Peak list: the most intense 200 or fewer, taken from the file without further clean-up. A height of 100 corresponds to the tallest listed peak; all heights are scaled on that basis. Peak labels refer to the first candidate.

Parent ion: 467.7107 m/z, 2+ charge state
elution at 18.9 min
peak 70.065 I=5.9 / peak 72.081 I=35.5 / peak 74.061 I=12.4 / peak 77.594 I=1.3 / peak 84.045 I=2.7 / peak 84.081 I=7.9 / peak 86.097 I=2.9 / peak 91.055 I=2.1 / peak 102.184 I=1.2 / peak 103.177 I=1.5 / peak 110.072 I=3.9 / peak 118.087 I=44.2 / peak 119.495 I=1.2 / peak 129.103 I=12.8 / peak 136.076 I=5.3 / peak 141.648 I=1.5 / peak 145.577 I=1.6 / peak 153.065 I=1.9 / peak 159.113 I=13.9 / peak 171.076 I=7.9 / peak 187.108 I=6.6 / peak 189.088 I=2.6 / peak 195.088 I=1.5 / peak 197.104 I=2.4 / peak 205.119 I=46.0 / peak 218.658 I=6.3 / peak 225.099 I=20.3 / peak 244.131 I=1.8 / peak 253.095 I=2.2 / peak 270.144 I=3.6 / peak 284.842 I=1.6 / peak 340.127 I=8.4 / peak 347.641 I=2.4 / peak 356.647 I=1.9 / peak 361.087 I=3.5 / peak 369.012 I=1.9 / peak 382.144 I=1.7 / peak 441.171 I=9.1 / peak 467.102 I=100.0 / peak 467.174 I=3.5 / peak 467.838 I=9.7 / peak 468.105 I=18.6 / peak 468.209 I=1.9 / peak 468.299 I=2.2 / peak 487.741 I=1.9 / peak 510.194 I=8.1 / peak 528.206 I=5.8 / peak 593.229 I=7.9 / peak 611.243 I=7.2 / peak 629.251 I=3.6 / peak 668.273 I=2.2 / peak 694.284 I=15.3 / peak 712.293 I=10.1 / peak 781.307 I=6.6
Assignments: 205.12 [y2] | 118.09 [y1] | 72.08 [imm(V)] | 225.10 [b2] | 74.06 [imm(T)] | 712.29 [b7-18] | 441.17 [b4] | 340.13 [b3] | 510.19 [b5-18] | 171.08 [int. TS-18] | 611.24 [b6-18] | 187.11 [y2-18] | 528.21 [b5] | 110.07 [imm(H)] | 629.25 [b6] | 189.09 [int. TS] | 197.10 [a2] | 253.10 [int. HD] | 356.65 [b7-18(2+)]
Interpretation: SHDTSTTSV - 99%
Modifications: none
Calculated monoisotopic mass: 933.4040 Da
Precursor mass error: +3.1 ppm
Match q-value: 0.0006
Source protein: Tubulin monoglutamylase TTLL4 (TTLL4, Q14679)
Position in protein: 292-300
Organism: Homo sapiens
Observed mass: 933.407 Da

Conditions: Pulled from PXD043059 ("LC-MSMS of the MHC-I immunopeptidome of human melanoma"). The sample analysed here came from Homo sapiens. Recorded for this sample: extract: MHC class I immunoprecipitated peptides. Digestion protocol: none (no protease). Data acquired on orbitrap.